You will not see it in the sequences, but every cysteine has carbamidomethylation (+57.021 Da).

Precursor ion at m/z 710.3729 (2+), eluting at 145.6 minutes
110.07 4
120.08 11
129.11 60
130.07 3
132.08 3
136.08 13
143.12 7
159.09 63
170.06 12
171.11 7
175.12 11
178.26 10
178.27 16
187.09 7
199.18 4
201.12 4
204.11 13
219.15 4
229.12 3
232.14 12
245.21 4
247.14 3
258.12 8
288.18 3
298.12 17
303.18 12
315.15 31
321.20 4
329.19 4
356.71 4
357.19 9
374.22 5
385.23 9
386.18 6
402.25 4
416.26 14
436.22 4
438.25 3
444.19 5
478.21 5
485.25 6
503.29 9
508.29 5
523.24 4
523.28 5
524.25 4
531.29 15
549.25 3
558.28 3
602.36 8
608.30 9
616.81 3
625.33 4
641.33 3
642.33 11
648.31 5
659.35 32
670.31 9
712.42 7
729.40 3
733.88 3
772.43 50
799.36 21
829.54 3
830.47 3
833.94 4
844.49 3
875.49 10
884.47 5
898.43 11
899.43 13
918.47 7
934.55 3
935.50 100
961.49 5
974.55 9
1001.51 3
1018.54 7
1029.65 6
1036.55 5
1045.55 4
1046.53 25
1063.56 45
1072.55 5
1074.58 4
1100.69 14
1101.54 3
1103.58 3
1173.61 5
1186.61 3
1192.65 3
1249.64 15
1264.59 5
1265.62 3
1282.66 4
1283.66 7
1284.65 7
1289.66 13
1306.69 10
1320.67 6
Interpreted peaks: 935.50 [y8] | 159.09 [W immonium] | 772.43 [y7] | 1063.56 [y9] | 659.35 [y6] | 315.15 [internal-WQ] | 1046.53 [y9-NH3] | 531.29 [y5] | 1249.64 [y10] | 416.26 [y4] | 136.08 [Y immonium] | 232.14 [y2] | 303.18 [y3] | 642.33 [y6-NH3] | 175.12 [y1] | 357.19 [b3] | 258.12 [internal-AW] | 918.47 [y8-NH3] | 143.12 [a2] | 171.11 [b2] | 386.18 [internal-AWQ] | 485.25 [b4] | 1320.67 [y11] | 648.31 [b5] | 478.21 [internal-WQY] | 523.28 [y9-H2O++] | 329.19 [a3] | 625.33 [y10++] | 201.12 [internal-DL-CO] | 1045.55 [y9-H2O] | 229.12 [internal-DL] | 549.25 [internal-AWQY] | 616.81 [y10-NH3++] | 641.33 [y6-H2O]
Candidates, best first:
  VAWQYIQDLAGR (confidence 0.99)
Formula: C65H98N18O18
Calculated mass: 1418.7306 Da
Share of listed intensity explained: 53%
Backbone bonds with an ion: 11 of 11
Protein: Hypothetical conserved protein (RHE_CH01830, Q2K963)

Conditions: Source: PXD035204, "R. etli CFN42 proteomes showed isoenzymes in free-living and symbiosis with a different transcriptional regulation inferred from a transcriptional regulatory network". The sample comes from Rhizobium etli CFN 42. The proteins underwent trypsin digestion. Instrument: LTQ (fragmentation by HCD).